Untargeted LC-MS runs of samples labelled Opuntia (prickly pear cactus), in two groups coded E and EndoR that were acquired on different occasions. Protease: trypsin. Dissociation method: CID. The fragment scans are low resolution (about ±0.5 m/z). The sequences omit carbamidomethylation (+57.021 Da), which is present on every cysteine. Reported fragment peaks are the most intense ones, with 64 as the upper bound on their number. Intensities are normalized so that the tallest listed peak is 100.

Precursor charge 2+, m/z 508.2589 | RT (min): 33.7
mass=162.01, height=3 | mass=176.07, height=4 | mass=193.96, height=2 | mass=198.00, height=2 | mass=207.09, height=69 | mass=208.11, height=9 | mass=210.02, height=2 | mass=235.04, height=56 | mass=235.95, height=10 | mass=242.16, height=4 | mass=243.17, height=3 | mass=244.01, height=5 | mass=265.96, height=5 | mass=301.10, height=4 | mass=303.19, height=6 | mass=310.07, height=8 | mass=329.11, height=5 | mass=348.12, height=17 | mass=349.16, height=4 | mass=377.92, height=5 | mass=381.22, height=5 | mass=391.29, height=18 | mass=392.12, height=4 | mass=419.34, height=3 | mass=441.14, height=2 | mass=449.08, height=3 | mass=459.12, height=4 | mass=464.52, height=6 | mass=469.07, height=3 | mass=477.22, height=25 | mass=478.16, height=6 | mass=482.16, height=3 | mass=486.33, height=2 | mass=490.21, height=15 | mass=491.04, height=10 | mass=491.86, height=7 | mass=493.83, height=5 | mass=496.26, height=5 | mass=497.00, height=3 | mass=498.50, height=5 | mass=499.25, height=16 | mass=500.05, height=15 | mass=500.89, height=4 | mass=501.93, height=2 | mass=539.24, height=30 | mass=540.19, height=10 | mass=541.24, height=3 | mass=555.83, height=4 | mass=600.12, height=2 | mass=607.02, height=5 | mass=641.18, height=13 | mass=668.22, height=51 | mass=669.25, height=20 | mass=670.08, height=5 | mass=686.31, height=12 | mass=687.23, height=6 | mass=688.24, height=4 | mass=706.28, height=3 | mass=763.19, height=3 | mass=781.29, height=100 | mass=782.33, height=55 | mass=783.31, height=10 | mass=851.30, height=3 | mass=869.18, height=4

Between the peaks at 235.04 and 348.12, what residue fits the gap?
Delta = 113.08; match: leucine or isoleucine (L/I) (residue mass 113.08).

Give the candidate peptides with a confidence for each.
SFIEGTAYK
Confidence in the match: 0.99
Could also be: nothing close

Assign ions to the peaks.
y2 at 310.07; y3 at 381.22; y4 at 482.16; y5 at 539.24; y6 at 668.22; y7 at 781.29; y7^2 at 391.29; b2 at 235.04; b3 at 348.12; b4 at 477.22; b7 at 706.28; b4-H2O at 459.12; b8-H2O at 851.30; a2 at 207.09; precursor-H2O^2 at 499.25; b4 13C at 478.16; y5 13C at 540.19; y6 13C at 669.25; y7 13C at 782.33

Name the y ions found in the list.
y2, y3, y4, y5, y6 and y7.

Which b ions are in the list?
b2, b3, b4 and b7.